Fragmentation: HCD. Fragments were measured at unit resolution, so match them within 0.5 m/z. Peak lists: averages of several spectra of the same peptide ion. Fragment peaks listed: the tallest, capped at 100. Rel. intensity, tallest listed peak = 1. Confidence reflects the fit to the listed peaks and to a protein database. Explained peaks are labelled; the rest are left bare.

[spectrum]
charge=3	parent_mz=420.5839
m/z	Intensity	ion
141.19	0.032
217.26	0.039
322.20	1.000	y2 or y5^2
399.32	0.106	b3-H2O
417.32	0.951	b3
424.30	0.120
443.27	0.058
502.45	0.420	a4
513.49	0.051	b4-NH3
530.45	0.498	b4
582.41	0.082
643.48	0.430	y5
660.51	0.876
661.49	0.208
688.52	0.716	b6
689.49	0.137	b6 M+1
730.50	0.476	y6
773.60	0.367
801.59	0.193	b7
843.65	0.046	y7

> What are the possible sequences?
RIFLSALHFR
Match confidence: 99%